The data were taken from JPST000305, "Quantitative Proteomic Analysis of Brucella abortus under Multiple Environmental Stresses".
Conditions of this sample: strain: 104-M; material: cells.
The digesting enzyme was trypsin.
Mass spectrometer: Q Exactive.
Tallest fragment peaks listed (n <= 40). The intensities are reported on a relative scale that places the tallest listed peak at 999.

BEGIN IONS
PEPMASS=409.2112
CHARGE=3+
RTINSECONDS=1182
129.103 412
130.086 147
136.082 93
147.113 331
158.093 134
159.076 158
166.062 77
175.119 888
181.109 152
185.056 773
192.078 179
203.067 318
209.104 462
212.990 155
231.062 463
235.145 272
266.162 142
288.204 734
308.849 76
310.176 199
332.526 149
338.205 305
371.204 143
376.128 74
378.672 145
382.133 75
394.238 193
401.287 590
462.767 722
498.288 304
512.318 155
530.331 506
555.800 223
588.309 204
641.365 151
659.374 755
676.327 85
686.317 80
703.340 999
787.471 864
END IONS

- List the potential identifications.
  DDAHKEELLR (almost certain, 99%)

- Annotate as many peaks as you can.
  {"158.09": "y1-NH3", "175.12": "y1", "181.11": "AH-CO internal", "203.07": "a2", "209.10": "AH internal", "231.06": "b2", "266.16": "HK internal", "288.20": "y2", "308.85": "y7+++", "332.53": "y8+++", "394.24": "y6++", "401.29": "y3", "462.77": "y7++", "498.29": "y8++", "512.32": "y4-H2O", "530.33": "y4", "555.80": "y9++", "641.37": "y5-H2O", "659.37": "y5", "787.47": "y6"}